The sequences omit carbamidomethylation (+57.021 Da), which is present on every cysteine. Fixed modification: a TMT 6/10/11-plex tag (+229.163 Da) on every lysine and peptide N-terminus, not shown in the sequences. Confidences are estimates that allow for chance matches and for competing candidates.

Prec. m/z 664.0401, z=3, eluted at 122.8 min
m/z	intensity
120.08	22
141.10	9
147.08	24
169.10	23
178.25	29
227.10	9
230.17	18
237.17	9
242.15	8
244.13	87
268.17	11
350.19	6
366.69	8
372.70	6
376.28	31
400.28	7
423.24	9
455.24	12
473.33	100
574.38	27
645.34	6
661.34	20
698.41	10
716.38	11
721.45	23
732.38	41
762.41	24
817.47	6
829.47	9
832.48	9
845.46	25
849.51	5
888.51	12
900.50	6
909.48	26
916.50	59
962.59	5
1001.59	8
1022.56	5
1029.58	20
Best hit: LGM(+15.99)TNFLTSVGLPAVPQ, fairly confident, 90%
Molecular formula: C87[13C]4H149N20[15N]O26S; Theoretical neutral mass: 1989.0808 Da; Intensity explained: 31%; Protein: Sulfite reductase, dissimilatory-type alpha subunit (Dhaf_0252, B8G0Q1); Position in protein: 361-377; Species: Desulfitobacterium hafniense; Precursor neutral mass: 1989.098 Da; Cleavage: one end was not made by the enzyme; Residues whose order the peaks leave open: L1-G2, M3-N5, T8-V15
Marked peaks: y1 (147.08), y2 (244.13), b2 (400.28), b5 (762.41), b6 (909.48), b7 (1022.56), y2-17 (227.10), b5-64 (698.41), internal GLP (268.17), imm(F) (120.08), whole tag (230.17)

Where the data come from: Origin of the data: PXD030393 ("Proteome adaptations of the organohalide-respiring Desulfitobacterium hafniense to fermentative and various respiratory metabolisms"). The sample derives from Desulfitobacterium hafniense DCB-2. Digested with trypsin. Fragmentation: HCD; instrument: Orbitrap Fusion Lumos.